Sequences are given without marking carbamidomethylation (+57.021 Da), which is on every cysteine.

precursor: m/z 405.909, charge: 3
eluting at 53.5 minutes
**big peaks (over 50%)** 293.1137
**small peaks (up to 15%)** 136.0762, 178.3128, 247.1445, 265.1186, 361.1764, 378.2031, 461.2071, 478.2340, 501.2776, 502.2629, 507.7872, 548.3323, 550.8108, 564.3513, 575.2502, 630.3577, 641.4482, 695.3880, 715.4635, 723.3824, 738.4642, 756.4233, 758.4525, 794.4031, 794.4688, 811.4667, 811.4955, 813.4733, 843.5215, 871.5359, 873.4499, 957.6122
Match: AGDLQKKLVPF [highly likely]
Mods: none | Formula: C57H94N14O15 | Calculated mass: 1214.7023 Da | Bond coverage: 5 of 10 | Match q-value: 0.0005 | Protein match: Apolipoprotein A-IV (APOA4, P06727) | Position in protein: 73-83 | Organism: Homo sapiens | Precursor neutral mass: 1214.705 Da | Stretches of unproven order: A1-L4, V9-F11
Matched peaks:
| m/z | ion |
|---|---|
| 758.4525 | c7 |
| 630.3577 | c6 |
| 715.4635 | z6 |
| 502.2629 | c5 |
| 957.6122 | z8+H |
| 871.5359 | c8 |
| 843.5215 | z7 |

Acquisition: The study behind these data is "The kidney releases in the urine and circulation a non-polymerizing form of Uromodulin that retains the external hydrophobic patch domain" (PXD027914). Organism of origin: Homo sapiens. Conditions of this sample: method: Orbitrap Fusion Lumos, chymotrypsin digest, EThcD. The protein sample was treated with chymotrypsin for digestion. The fragments were produced by EThcD.